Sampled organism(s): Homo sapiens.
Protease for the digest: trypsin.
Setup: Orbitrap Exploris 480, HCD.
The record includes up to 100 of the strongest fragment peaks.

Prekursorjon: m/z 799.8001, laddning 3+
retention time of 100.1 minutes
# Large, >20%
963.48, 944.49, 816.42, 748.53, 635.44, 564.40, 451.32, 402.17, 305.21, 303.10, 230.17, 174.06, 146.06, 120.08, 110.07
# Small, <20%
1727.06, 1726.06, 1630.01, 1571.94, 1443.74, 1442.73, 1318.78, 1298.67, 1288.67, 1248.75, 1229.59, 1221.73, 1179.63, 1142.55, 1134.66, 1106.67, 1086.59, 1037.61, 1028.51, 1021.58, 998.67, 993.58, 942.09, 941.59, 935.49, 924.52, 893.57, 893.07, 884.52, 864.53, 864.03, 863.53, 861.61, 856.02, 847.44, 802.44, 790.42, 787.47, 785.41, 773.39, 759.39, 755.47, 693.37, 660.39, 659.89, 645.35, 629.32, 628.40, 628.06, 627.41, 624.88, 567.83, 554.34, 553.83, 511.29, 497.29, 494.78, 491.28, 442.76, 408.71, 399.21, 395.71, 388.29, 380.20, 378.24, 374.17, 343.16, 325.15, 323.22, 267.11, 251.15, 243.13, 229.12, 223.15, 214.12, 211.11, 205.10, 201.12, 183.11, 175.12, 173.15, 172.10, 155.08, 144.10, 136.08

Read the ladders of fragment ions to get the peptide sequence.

With a charge of 3+, the precursor at m/z 799.8001 amounts to 2396.378 Da as a neutral molecule.

Series: y; read from: C-terminus; start: water plus a proton (19.018):
y1 451.32: +432.30 = K(+304.21)
y2 564.40: +113.08 = L/I
y3 635.44: +71.04 = A
y4 748.53: +113.09 = L/I
y5 861.61: +113.08 = L/I
y6 998.67: +137.06 = H
Subtract the last y ion from the whole peptide (MH+): 1398.72 = a stretch that the mass alone does not identify

Here is the b series, read from the N-terminus and starting from a proton (1.007):
b1 174.06: +173.05 = M with the terminal +42.01
b2 303.10: +129.04 = E
b3 402.17: +99.07 = V

Across the two ladders, b 402.17 to the complement of y 998.67: 997.55 = a stretch that the mass alone does not identify

Result: [Acetyl]-MEV(997.55 Da)HLLALK[TMTpro], incomplete where a mass is shown. I and L are not distinguished.

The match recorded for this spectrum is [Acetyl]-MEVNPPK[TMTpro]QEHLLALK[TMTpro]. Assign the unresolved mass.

Gap 997.55 -> NPPK[TMTpro]QE (997.552)
The whole peptide comes to 2396.375 Da, against 2396.378 measured.

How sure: confident
Marked peaks:
- 110.07: imm(H)
- 146.06: a1+
- 174.06: b1+
- 303.10: b2+
- 305.21: tag ion
- 325.15: internal-EVN-H2O
- 343.16: internal-EVN
- 374.17: a3+
- 402.17: b3+
- 451.32: y1+
- 564.40: y2+
- 627.41: internal-PPK[TMTpro]
- 635.44: y3+
- 748.53: y4+
- 755.47: internal-PPK[TMTpro]Q
- 787.47: internal-PK[TMTpro]QE
- 861.61: y5+
- 884.52: internal-PPK[TMTpro]QE
- 893.07: y10++
- 893.57: y10++ isotope
- 924.52: internal-PK[TMTpro]QEH
- 941.59: y11++
- 942.09: y11++ isotope
- 998.67: y6+
- 1021.58: internal-PPK[TMTpro]QEH
- 1037.61: internal-PK[TMTpro]QEHL